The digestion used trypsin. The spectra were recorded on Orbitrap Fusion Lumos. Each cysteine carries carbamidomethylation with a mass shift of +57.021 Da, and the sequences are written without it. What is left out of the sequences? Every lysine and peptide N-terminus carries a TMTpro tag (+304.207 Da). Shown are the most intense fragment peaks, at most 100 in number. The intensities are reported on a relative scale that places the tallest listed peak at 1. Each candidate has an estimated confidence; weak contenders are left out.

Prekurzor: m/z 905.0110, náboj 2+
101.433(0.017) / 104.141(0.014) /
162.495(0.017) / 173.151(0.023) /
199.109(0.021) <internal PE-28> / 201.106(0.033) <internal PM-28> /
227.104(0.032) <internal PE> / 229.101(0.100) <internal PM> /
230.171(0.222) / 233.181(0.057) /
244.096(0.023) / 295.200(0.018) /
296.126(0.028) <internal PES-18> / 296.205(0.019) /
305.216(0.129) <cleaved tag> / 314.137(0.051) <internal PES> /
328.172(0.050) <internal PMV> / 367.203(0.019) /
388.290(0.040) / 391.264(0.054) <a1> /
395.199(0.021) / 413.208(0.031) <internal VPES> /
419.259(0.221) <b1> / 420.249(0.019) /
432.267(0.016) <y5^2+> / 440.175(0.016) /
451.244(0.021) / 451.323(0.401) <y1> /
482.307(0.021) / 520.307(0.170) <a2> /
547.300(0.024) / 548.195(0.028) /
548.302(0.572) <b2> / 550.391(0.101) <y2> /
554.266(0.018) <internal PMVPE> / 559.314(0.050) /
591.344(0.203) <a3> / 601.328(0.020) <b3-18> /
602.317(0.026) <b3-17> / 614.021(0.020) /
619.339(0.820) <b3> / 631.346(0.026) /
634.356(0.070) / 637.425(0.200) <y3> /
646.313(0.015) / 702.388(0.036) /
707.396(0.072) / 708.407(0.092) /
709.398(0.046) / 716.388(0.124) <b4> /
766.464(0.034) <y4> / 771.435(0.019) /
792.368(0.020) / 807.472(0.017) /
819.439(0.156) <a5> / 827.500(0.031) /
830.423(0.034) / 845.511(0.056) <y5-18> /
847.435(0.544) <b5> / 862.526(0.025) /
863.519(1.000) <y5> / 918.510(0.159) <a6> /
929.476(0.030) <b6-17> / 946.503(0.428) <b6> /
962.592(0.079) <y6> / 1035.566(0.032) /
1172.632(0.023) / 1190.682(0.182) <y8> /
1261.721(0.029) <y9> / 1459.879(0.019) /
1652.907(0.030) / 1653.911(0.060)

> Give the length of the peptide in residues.
A total of 11 residues.

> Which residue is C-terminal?
Lysine (K).

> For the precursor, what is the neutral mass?
In daltons, 1808.007, from (m/z − 1.00728) × 2.

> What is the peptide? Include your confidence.
NEAPMVPESVK - 99%

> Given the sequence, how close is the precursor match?
Theoretical m/z 905.0072; mass error +4.2 ppm.

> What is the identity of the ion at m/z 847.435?
That peak, m/z 847.435, is b5: the first 5 residues (NEAPM), charge 1+.

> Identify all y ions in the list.
y1, y2, y3, y4, y5, y6, y8 and y9.